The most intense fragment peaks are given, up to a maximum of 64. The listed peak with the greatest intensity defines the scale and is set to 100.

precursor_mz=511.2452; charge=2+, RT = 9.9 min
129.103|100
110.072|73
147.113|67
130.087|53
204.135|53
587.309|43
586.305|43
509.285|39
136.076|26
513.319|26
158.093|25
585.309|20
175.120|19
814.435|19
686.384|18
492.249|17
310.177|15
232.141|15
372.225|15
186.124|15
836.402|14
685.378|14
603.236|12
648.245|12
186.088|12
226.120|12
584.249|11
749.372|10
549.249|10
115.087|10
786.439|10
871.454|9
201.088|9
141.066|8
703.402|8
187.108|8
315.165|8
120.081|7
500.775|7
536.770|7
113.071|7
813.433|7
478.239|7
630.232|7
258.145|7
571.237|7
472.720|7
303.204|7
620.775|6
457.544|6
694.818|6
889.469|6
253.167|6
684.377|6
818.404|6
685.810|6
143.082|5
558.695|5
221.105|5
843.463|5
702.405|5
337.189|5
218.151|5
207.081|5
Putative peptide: NASSIDESAK
Chance of being right: 0.98
Other candidates: none found
Modified residues: none | Monoisotopic mass: 1020.4724 Da | Matched intensity: 29% | Bond coverage: 5 of 9 | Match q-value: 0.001 | Neutral mass: 1020.476 Da | Residues the ladder does not order: N1-A2, S4-I5, D6-S8
What each peak is: y1 (147.11), y2 (218.15), y5 (549.25), y7 (749.37), y8 (836.40), b2 (186.09), y1-H2O (129.10), y1-NH3 (130.09), b6-NH3 (571.24), a2 (158.09)

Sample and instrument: For digestion, trypsin was used. The technique used to fragment the peptides was HCD.